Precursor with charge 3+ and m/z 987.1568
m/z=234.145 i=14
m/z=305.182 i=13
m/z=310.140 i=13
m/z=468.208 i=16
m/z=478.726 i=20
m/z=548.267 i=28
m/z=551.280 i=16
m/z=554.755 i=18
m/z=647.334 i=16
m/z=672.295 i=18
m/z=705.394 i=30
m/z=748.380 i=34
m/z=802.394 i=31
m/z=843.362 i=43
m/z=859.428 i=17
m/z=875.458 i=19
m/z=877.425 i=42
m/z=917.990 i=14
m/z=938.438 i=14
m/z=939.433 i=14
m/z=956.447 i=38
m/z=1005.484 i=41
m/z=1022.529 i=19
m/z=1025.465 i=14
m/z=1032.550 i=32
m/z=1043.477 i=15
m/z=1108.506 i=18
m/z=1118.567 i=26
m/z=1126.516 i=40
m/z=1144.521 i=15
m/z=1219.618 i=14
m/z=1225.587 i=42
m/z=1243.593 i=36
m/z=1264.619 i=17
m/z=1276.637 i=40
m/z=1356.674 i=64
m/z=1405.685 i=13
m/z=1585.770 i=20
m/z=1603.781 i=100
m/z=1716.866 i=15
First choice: EHEYLGNLSTVLPTEGTLQETVNEASK 0.98
Elemental formula: C127H203N33O48
Calculated mass: 2958.4458 Da
Error: +0.9 ppm
Share of listed intensity explained: 78%
Bonds covered: 18 of 26
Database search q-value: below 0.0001
Measured neutral mass: 2958.449 Da
Labelled peaks: 1603.78 (y15); 1356.67 (b12); 843.36 (b7); 1225.59 (b11-18); 877.43 (y8); 1005.48 (y9); 1126.52 (b10-18); 1276.64 (y12); 956.45 (b8); 1243.59 (b11); 748.38 (y7); 802.39 (y15^2); 548.27 (y5); 1118.57 (y10); 478.73 (b8^2); 1585.77 (y15-18); 672.30 (b5); 647.33 (y6); 551.28 (y10-17^2); 1043.48 (b9); 1716.87 (y16); 1144.52 (b10); 1025.47 (b9-18); 1219.62 (y11); 938.44 (b8-18); 234.15 (y2); 1405.69 (y13); 305.18 (y3)

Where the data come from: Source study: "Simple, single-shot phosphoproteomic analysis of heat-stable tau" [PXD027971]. Species listed for the study: Macaca mulatta and Rattus norvegicus. Recorded for this sample: material: dorsolateral prefrontal cortex; time: 28.6 years of age; age group: aged; extract: heat-stable fraction, total lysate (unenriched). Protease used: trypsin. Instrument used: Q Exactive.